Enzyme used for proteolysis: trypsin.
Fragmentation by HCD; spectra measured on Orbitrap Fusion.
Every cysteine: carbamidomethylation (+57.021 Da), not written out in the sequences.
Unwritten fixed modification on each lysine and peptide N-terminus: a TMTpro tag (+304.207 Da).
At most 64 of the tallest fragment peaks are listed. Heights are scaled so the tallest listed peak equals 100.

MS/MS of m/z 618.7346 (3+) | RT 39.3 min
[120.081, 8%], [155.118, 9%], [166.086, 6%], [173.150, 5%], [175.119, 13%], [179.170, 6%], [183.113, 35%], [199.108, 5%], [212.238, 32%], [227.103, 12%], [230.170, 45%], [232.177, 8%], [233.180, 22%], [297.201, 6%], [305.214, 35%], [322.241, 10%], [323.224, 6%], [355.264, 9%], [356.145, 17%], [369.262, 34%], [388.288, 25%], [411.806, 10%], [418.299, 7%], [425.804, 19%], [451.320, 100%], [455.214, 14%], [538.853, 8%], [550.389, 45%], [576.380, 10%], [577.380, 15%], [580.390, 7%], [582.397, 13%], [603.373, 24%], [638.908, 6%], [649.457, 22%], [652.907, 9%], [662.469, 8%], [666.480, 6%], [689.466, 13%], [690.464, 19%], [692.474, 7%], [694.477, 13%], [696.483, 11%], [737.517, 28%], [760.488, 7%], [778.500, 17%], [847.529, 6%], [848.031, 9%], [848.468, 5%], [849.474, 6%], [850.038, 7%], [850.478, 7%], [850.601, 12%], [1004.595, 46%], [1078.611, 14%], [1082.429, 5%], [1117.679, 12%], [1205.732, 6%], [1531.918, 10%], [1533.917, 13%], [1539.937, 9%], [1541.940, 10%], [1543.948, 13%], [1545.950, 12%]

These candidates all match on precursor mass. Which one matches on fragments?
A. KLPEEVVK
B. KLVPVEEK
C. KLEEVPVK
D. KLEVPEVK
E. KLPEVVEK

A = KLPEEVVK.

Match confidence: 0.99
Labelled peaks: 451.320 is y1; 1004.595 is y6; 550.389 is y2; 305.214 is tag ion; 369.262 is b1++; 737.517 is b1; 603.373 is b5++; 649.457 is y3; 425.804 is b2++; 778.500 is y4; 356.145 is internal PEE; 455.214 is internal PEEV; 850.601 is b2; 1117.679 is y7; 652.907 is b6++; 538.853 is b4++; 760.488 is y4-H2O; 1205.732 is b5